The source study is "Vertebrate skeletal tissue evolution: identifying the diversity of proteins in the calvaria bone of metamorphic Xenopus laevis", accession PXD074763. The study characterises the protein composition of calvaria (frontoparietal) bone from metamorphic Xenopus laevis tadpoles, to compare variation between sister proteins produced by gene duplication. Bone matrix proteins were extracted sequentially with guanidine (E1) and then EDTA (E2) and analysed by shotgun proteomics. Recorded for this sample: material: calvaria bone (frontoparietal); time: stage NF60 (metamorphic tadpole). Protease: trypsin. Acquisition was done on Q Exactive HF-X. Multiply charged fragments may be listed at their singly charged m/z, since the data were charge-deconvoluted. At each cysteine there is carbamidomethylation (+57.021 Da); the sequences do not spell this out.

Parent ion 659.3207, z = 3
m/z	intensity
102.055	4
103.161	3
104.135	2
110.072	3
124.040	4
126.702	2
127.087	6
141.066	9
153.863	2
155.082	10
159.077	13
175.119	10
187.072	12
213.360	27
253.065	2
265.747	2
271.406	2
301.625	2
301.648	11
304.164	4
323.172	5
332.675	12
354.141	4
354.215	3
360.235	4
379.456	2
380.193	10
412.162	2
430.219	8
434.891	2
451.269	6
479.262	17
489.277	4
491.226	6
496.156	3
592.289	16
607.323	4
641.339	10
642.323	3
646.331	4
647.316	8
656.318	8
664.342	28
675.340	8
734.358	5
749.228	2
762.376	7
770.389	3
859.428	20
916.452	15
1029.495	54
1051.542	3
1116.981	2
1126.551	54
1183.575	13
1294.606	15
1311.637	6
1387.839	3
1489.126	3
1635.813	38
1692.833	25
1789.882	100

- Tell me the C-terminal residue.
  R, arginine.

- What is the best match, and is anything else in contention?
  GEPGPAGVQGPP[Oxidation]GPSGEEGKR [90%]

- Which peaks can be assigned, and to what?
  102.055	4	imm(E)
103.161	3	?
104.135	2	?
110.072	3	?
124.040	4	?
126.702	2	?
127.087	6	int PG-CO
141.066	9	?
153.863	2	?
155.082	10	int PG
159.077	13	a2
175.119	10	y1
187.072	12	b2
213.360	27	?
253.065	2	?
265.747	2	?
271.406	2	?
301.625	2	?
301.648	11	?
304.164	4	?
323.172	5	int PGPA
332.675	12	?
354.141	4	?
354.215	3	?
360.235	4	y3
379.456	2	?
380.193	10	int PGPAG
412.162	2	?
430.219	8	y8 2+
434.891	2	?
451.269	6	?
479.262	17	int PGPAGV
489.277	4	y4
491.226	6	b6-H2O
496.156	3	?
592.289	16	y12 2+
607.323	4	?
641.339	10	?
642.323	3	?
646.331	4	?
647.316	8	b8-H2O
656.318	8	y13 2+
664.342	28	?
675.340	8	y6
734.358	5	y15 2+
749.228	2	?
762.376	7	y7
770.389	3	?
859.428	20	y8
916.452	15	y9
1029.495	54	y10
1051.542	3	?
1116.981	2	?
1126.551	54	y11
1183.575	13	y12
1294.606	15	y13-NH3
1311.637	6	y13
1387.839	3	?
1489.126	3	?
1635.813	38	y17
1692.833	25	y18
1789.882	100	y19

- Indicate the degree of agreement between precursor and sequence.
  The mass error is +0.4 ppm, as the calculated m/z is 659.3205.

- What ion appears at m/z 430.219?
  m/z 430.219 is identified as y8 2+, representing the last 8 residues (PSGEEGKR), charge 2+.

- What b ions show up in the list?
  b2.

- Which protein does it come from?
  Collagen alpha-1(II) chain (col1a1.S, Q802B5), residues 435 to 455 (other genes whose proteins hold it: 2).